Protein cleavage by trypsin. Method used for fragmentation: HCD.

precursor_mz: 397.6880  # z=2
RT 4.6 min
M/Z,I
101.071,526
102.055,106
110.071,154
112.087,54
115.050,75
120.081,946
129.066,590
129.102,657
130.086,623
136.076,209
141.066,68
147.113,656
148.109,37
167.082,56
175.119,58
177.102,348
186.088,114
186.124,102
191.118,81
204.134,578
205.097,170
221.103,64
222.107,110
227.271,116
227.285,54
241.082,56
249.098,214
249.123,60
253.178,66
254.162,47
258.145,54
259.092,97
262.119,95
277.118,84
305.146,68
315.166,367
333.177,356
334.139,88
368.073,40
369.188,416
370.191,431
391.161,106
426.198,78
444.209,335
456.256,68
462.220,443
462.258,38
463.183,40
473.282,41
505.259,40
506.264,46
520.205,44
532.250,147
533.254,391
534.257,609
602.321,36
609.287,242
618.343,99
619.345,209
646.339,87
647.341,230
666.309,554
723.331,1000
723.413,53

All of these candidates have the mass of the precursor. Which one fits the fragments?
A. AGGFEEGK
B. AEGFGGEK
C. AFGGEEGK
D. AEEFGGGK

Selected: A, AGGFEEGK.

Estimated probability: 99%
Assigned peaks: 147.113 y1 +K, 204.134 y2 +G, 333.177 y3 +E, 462.220 y4 +E, 609.287 y5 +F, 305.146 y5²⁺, 666.309 y6 +G, 723.331 y7 +G, 129.066 b2 +AG, 186.088 b3 +G, 129.102 y1-H2O, 130.086 y1-NH3, 186.124 y2-H2O, 315.166 y3-H2O, 444.209 y4-H2O, 101.071 a2, 115.050 GG internal, 177.102 GF-CO internal, 205.097 GF internal, 241.082 EE-H2O internal, 249.123 FE-CO internal, 259.092 EE internal, 262.119 GGF internal, 277.118 FE internal, 334.139 GFE internal, 391.161 GGFE internal, 463.183 GFEE internal, 102.055 immonium E, 120.081 immonium F